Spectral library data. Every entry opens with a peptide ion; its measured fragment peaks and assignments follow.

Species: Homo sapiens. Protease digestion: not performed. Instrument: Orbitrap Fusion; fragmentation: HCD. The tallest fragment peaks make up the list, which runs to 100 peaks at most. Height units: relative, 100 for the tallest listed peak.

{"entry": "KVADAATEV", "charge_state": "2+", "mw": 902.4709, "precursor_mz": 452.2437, "mz": [84.044,84.081,86.096,87.055,87.377,101.107,102.055,115.086,116.070,118.086,129.102,130.050,141.066,141.102,143.081,155.081,155.118,157.133,159.076,167.118,169.097,173.092,173.485,175.108,183.113,183.149,185.092,185.128,187.071,189.087,191.103,195.113,200.176,201.087,203.103,211.108,213.087,228.171,229.118,231.098,247.129,258.109,271.213,286.140,299.208,313.223,320.177,328.690,329.146,329.183,341.145,344.156,348.176,368.229,370.701,379.213,384.698,393.211,393.707,396.225,412.183,414.235,415.193,415.219,416.223,421.226,430.193,434.234,442.749,443.240,457.277,467.262,470.188,471.292,485.272,501.314,528.315,541.225,556.309,568.309,585.335,593.838,602.314,611.351,628.377,629.363,630.357,639.346,656.372,657.358,701.393,712.417,715.396,717.377,718.380,758.407,760.439,768.388,785.414,786.401], "ab": [31,49,23,2,2,3,46,3,2,100,36,5,3,3,4,4,10,18,4,3,3,4,2,2,21,5,4,12,5,3,2,2,4,4,6,3,5,2,43,7,13,7,3,4,6,3,7,3,4,3,3,3,6,4,3,2,27,7,10,3,3,6,2,2,3,2,3,3,8,19,3,2,2,3,12,3,3,3,23,3,8,2,4,2,2,3,3,22,14,33,4,3,2,5,18,3,2,10,26,83], "assignment": ["Imm-E-H2O","Imm-K-NH3","","","","a1","Imm-E","internal-AA-CO","","y1","","","","","internal-AA","internal-AT-H2O","","","internal-AD-CO","","","internal-AT","","","","","","","internal-AD","","","","a2","","internal-TE-CO","","internal-TE-H2O","b2","y2-H2O","internal-TE","y2","internal-ADA","a3","internal-VAD","b3","","b7-H2O++","","internal-ADAA","b7++","","","y3","","","","b8-H2O++","","b8++","b4-H2O","","b4","","","","","","","","precursor-H2O++","a5","b5-H2O","","","b5","","a6","","b6","","","","","","","a7","","b7-H2O","","b7","","","","","","a8","","b8-H2O","","b8"]}
Probability correct: 99%